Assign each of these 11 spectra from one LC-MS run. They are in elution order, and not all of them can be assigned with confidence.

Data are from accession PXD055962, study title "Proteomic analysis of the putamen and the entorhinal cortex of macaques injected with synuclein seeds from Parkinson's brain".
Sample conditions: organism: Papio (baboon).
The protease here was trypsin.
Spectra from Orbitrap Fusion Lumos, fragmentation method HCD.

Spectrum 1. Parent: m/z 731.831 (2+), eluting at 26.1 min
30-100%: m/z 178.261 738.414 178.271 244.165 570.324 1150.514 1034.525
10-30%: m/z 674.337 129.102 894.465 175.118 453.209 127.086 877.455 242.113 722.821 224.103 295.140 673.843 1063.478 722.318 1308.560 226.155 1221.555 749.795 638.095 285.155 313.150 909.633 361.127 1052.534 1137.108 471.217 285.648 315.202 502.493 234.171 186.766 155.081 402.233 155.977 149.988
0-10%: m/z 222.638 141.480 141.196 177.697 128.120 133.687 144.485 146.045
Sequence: GPSASAS(ph)SPAPASAPK (prob. 60%) / GPSASASS(ph)PAPASAPK (prob. 35%)
Same sequence; the site is what is uncertain.
Peaks accounted for, assuming the first: 127.086 [a(2)]; 129.102 [y(1)-H2O]; 155.081 [b(2)]; 224.103 [b(3)-H2O]; 226.155 [y(2)-H2O]; 242.113 [b(3)]; 244.165 [y(2)]; 285.155 [a(4)]; 295.140 [b(4)-H2O]; 313.150 [b(4)]; 315.202 [y(3)]; 402.233 [y(4)]; 453.209 [b(6)-H2O]; 471.217 [b(6)]; 570.324 [y(6)]; 722.821 [parent-H2O²⁺]; 738.414 [y(8)]; 894.465 [y(10)-H3PO4]; 1052.534 [y(12)-H3PO4]; 1063.478 [y(11)]; 1150.514 [y(12)]; 1221.555 [y(13)]

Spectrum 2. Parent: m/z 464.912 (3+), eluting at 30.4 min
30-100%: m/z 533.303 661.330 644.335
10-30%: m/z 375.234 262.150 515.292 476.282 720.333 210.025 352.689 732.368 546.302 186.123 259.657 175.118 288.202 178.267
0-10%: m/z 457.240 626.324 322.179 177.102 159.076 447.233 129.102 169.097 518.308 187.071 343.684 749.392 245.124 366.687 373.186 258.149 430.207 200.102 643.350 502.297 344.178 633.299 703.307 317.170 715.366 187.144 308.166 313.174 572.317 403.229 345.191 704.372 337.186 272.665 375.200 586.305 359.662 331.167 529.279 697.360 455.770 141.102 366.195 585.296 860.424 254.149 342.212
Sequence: (cam)-GFKGVDAQGTLSR (prob. 45%) / GFK(cam)GVDAQGTLSR (prob. 25%) / anything else (prob. 30%)
Same sequence; the site is what is uncertain.
Peaks accounted for, assuming the first: 159.076 [int. GT]; 175.118 [y(1)]; 186.123 [int. KG]; 187.071 [int. DA]; 200.102 [int. AQ]; 245.124 [y(2)-NH3]; 258.149 [y(5)-H2O²⁺]; 262.150 [y(2)]; 322.179 [y(6)-H2O²⁺]; 331.167 [b(6)²⁺]; 366.687 [b(7)²⁺]; 373.186 [b(3)-NH3]; 375.234 [y(3)]; 430.207 [b(4)-NH3]; 447.233 [b(4)]; 476.282 [y(4)]; 515.292 [y(5)-H2O]; 518.308 [a(5)]; 529.279 [b(5)-NH3]; 533.303 [y(5)]; 546.302 [b(5)]; 643.350 [y(6)-H2O]; 644.335 [y(6)-NH3]; 661.330 [b(6)]; 704.372 [a(7)]; 715.366 [y(7)-NH3]; 732.368 [b(7)]; 860.424 [b(8)]

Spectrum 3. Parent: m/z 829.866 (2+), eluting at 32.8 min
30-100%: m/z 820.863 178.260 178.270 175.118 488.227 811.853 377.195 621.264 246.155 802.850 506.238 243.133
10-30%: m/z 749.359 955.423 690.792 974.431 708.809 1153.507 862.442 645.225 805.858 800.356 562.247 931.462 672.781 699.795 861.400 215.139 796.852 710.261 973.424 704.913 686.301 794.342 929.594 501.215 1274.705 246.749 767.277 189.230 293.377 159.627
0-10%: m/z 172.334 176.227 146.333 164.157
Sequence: no peptide assigned

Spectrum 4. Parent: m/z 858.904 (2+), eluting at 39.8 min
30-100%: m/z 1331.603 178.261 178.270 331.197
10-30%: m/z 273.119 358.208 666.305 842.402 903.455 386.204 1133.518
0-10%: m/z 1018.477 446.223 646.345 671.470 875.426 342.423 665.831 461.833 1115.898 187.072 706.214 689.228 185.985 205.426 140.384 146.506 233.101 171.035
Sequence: TGGGIPTDDEQATGLER (prob. 90%)
Formula: C69H113N21O30; Explained intensity: 42%; Termini: one end was not made by the enzyme; Residues the ladder does not order: T1-G4, P6-T7, E10-Q11, A12-R17
Peaks accounted for: 273.119 [b(4)]; 358.208 [a(5)]; 386.204 [b(5)]; 646.345 [y(6)]; 666.305 [y(12)²⁺]; 903.455 [y(8)]; 1018.477 [y(9)]; 1133.518 [y(10)]; 1331.603 [y(12)]

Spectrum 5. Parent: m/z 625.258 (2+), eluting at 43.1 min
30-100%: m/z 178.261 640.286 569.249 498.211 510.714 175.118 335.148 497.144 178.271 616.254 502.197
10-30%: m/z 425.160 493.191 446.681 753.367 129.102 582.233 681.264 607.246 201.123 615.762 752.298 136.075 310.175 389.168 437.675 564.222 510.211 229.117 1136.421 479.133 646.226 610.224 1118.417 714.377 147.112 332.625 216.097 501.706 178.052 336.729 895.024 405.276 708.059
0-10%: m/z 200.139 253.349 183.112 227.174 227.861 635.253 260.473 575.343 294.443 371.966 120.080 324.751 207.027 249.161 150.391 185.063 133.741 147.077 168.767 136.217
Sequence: LDEDLAAYC(cam)R with an aluminium ion in place of three protons (+23.958 Da) (unlocalised) (prob. 90%)
Peaks accounted for: 136.075 [imm Y]; 175.118 [y(1)]; 201.123 [a(2)]; 229.117 [b(2)]; 335.148 [y(2)]; 479.133 [b(4)-H2O]; 497.144 [b(4)]; 498.211 [y(3)]; 502.197 [y(8)-H2O²⁺]; 569.249 [y(4)]; 582.233 [a(5)]; 610.224 [b(5)]; 616.254 [parent-H2O²⁺]; 640.286 [y(5)]; 681.264 [b(6)]; 752.298 [b(7)]; 753.367 [y(6)]; 1118.417 [y(9)-H2O]; 1136.421 [y(9)]

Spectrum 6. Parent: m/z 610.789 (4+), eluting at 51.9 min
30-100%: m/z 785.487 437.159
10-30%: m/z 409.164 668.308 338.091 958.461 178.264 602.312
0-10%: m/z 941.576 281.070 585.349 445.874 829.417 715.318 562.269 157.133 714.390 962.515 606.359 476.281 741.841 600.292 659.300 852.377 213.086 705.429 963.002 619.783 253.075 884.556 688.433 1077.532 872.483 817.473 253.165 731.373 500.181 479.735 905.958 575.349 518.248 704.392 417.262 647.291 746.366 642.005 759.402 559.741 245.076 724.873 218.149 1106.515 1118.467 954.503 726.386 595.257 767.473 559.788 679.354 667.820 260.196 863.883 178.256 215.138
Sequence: LRFPAEDEFPDLSAHN(deam)NHMAK (prob. 90%) / LRFPAEDEFPDLSAHNN(deam)HMAK (prob. 5%)
Same sequence; the site is what is uncertain.
Formula: C107H158N30O34S; Explained intensity: 23%; Residues the ladder does not order: L1-F3, P4-A5, L12-A14, N17-M19, A20-K21
Peaks accounted for, assuming the first: 218.149 [y(2)]; 253.165 [b(2)-NH3]; 417.262 [b(3)]; 445.874 [y(12)³⁺]; 479.735 [b(8)²⁺]; 562.269 [y(10)²⁺]; 585.349 [b(5)]; 600.292 [y(5)]; 619.783 [y(11)²⁺]; 668.308 [y(12)²⁺]; 714.390 [b(6)]; 715.318 [y(6)]; 741.841 [y(13)²⁺]; 829.417 [b(7)]; 852.377 [y(7)]; 863.883 [y(15)²⁺]; 958.461 [b(8)]

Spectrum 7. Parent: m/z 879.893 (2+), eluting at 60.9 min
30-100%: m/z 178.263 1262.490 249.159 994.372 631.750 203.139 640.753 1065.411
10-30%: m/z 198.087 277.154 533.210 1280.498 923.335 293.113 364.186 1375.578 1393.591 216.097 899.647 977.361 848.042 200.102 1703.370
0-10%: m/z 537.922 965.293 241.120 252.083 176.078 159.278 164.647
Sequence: YEGSGEDGGAAAQSLYIA (prob. 90%)
Formula: C75H111N19O30; Explained intensity: 40%; Termini: one end was not made by the enzyme; Residues the ladder does not order: Y1-E2, G3-A10, Q13-S14, I17-A18
Peaks accounted for: 200.102 [int. GAA]; 203.139 [y(2)]; 293.113 [b(2)]; 364.186 [int. SLY]; 923.335 [b(10)]; 994.372 [b(11)]; 1065.411 [b(12)]; 1262.490 [b(14)-H2O]; 1280.498 [b(14)]; 1375.578 [b(15)-H2O]; 1393.591 [b(15)]

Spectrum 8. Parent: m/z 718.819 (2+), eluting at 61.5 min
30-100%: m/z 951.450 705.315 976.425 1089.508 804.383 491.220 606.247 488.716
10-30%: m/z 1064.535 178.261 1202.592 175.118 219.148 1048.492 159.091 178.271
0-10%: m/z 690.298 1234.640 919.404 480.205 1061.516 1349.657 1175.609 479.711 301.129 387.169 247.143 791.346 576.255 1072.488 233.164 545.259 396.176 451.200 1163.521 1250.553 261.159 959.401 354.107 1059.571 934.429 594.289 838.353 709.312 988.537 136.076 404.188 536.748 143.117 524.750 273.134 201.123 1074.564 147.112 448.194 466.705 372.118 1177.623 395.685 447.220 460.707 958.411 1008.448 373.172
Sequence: WSDPLEDFGNEK (prob. 99%)
Formula: C64H89N15O23; Explained intensity: 19%; Termini: one end was not made by the enzyme; Residues the ladder does not order: G9-E11
Peaks accounted for: 147.112 [y(1)]; 159.091 [imm W]; 373.172 [y(3)-NH3]; 447.220 [y(4)]; 524.750 [y(9)²⁺]; 594.289 [y(5)]; 709.312 [y(6)]; 838.353 [y(7)]; 951.450 [y(8)]; 1048.492 [y(9)]; 1163.521 [y(10)]; 1250.553 [y(11)]

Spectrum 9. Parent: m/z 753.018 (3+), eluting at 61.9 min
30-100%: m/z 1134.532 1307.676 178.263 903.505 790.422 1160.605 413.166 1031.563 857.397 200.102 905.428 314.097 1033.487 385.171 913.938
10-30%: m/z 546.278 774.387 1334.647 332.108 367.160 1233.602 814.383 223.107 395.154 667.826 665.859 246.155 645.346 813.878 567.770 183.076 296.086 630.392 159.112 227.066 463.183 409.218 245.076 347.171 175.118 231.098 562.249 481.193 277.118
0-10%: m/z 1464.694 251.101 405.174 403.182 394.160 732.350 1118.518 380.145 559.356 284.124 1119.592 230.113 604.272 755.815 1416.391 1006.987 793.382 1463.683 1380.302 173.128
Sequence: EDSVLSYETVTQMEVHYAR (prob. 99%)
Formula: C97H149N25O35S; Explained intensity: 52%; Residues the ladder does not order: E1-D2
Peaks accounted for: 175.118 [y(1)]; 223.107 [int. SY-CO]; 227.066 [b(2)-H2O]; 230.113 [int. TQ]; 231.098 [int. ET]; 245.076 [b(2)]; 246.155 [y(2)]; 251.101 [int. SY]; 314.097 [b(3)-H2O]; 332.108 [b(3)]; 380.145 [int. SYE]; 394.160 [int. YET]; 409.218 [y(3)]; 413.166 [b(4)-H2O]; 481.193 [int. SYET]; 546.278 [y(4)]; 567.770 [y(9)²⁺]; 645.346 [y(5)]; 667.826 [y(11)²⁺]; 732.350 [y(12)²⁺]; 774.387 [y(6)]; 813.878 [y(13)²⁺]; 814.383 [y(13)²⁺ 13C]; 857.397 [y(14)²⁺]; 905.428 [y(7)]; 913.938 [y(15)²⁺]; 1006.987 [y(17)²⁺]; 1033.487 [y(8)]; 1134.532 [y(9)]; 1233.602 [y(10)]; 1334.647 [y(11)]; 1463.683 [y(12)]; 1464.694 [y(12) 13C]

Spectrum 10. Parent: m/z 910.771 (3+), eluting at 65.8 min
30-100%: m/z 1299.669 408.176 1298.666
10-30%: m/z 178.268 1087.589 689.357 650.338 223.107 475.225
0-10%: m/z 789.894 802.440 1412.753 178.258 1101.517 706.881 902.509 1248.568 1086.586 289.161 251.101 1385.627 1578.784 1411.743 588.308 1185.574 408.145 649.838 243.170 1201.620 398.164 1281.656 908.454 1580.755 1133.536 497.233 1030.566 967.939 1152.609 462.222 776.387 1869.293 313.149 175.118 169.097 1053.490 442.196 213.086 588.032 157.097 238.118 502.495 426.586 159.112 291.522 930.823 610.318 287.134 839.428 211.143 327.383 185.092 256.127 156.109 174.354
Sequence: VSSSPAPAVSWLYHN(deam)EEVTAISDNR (prob. 90%)
Formula: C119H180N32O42; Explained intensity: 10%; Residues the ladder does not order: V1-S4, P5-A6, P7-V9, S10-Y13, E16-V18, T19-D23
Peaks accounted for: 159.112 [a(2)]; 169.097 [b(2)-H2O]; 175.118 [y(1)]; 256.127 [b(3)-H2O]; 289.161 [y(2)]; 776.387 [y(7)]; 967.939 [y(16)²⁺]; 1101.517 [y(19)²⁺]; 1133.536 [y(10)]; 1185.574 [y(21)²⁺]; 1248.568 [y(11)]; 1385.627 [y(12)]

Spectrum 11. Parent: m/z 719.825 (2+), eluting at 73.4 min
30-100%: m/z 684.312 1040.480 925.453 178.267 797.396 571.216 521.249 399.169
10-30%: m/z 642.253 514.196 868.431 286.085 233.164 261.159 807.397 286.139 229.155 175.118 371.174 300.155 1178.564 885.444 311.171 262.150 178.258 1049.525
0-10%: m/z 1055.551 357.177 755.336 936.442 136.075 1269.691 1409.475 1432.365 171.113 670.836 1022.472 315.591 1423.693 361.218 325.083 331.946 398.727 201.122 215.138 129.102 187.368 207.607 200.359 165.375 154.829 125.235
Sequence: C(pyrocam)AALDGAIYC(cam)VSR (prob. 70%) / anything else (prob. 30%)
Peaks accounted for: 136.075 [imm Y]; 175.118 [y(1)]; 262.150 [y(2)]; 286.085 [b(3)]; 286.139 [int. LDG]; 300.155 [int. ALD]; 357.177 [int. ALDG]; 361.218 [y(3)]; 371.174 [a(4)]; 399.169 [b(4)]; 514.196 [b(5)]; 521.249 [y(4)]; 571.216 [b(6)]; 642.253 [b(7)]; 684.312 [y(5)]; 755.336 [b(8)]; 797.396 [y(6)]; 868.431 [y(7)]; 925.453 [y(8)]; 1022.472 [y(9)-H2O]; 1040.480 [y(9)]